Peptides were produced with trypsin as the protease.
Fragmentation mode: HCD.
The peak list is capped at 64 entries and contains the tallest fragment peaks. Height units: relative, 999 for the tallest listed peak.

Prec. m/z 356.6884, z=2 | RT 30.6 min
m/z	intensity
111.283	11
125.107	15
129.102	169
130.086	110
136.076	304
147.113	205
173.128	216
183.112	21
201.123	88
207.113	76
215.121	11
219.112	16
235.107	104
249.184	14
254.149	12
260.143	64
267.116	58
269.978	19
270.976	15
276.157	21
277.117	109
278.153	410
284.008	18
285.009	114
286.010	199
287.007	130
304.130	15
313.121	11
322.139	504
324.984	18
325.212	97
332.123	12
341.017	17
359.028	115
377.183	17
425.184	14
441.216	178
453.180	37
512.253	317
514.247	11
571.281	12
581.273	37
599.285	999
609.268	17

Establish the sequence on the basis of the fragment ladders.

A neutral mass of 711.362 Da follows from the precursor at m/z 356.6884 with charge 2+.

We read the y series from the C-terminus, starting from water plus a proton (19.018):
y1 147.113: +128.095 = K
y2 278.153: +131.040 = M
y3 441.216: +163.063 = Y
y4 512.253: +71.037 = A
y5 599.285: +87.032 = S
Taking the last y ion from MH+ leaves 113.08 = L/I

The peptide assignment is ISAYMK, for which the calculated mass is 711.363 Da. Note that the steps do not separate L from I.

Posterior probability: 99%
Peaks accounted for: y1-H2O at 129.102, y1-NH3 at 130.086, Y immonium at 136.076, y1 at 147.113, a2 at 173.128, b2-H2O at 183.112, b2 at 201.123, int(AY-CO) at 207.113, int(AY) at 235.107, b3-H2O at 254.149, y2-H2O at 260.143, y2 at 278.153, int(SAY-H2O) at 304.130, int(SAY) at 322.139, y3 at 441.216, int(SAYM) at 453.180, y4 at 512.253, y5-H2O at 581.273, y5 at 599.285